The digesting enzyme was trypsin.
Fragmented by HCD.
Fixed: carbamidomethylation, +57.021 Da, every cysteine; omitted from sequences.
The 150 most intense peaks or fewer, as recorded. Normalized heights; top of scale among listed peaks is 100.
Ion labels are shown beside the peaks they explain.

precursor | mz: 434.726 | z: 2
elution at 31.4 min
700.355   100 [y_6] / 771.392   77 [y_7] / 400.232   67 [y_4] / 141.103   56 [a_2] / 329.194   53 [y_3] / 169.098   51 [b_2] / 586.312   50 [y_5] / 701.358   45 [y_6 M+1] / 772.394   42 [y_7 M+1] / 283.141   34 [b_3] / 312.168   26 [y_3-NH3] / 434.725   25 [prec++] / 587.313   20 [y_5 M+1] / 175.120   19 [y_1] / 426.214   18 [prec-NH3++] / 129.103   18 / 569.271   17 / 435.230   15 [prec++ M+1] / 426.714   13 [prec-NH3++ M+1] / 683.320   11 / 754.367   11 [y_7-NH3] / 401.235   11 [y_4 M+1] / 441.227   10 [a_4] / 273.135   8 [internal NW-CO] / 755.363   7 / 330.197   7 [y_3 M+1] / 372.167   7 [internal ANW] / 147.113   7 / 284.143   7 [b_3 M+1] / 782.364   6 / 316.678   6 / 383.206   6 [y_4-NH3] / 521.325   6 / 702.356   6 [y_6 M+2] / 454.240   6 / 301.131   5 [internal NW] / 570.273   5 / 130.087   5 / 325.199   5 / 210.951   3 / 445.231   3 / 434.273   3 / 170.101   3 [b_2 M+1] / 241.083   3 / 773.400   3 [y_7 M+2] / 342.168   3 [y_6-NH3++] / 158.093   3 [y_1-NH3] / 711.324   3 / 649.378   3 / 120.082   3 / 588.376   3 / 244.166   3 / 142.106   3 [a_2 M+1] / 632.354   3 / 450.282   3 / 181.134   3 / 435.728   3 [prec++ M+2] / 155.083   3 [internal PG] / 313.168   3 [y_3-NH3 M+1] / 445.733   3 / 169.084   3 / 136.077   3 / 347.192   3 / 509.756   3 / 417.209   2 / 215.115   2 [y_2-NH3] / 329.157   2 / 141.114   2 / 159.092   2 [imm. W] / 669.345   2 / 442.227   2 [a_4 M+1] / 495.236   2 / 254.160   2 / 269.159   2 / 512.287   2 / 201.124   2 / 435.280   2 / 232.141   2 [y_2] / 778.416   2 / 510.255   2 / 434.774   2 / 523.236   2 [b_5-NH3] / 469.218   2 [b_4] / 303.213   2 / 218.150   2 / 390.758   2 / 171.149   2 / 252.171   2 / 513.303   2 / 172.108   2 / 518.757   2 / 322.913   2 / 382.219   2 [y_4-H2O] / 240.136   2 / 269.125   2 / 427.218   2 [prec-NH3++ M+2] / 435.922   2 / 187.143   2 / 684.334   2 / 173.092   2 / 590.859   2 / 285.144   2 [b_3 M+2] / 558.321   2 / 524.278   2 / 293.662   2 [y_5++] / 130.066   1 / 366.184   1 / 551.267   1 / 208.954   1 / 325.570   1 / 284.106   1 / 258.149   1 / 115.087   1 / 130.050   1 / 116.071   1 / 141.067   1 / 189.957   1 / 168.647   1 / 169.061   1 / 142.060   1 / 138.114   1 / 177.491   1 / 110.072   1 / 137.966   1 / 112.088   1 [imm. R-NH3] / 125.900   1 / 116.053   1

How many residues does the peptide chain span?
Residue count: 8.

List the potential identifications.
PANWAPGR
Match probability: 99%
Not ruled out: none

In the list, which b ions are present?
b2, b3 and b4.

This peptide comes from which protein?
Bifunctional polynucleotide phosphatase/kinase (PNKP, Q96T60), residues 294 to 301.

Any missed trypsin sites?
No site was missed.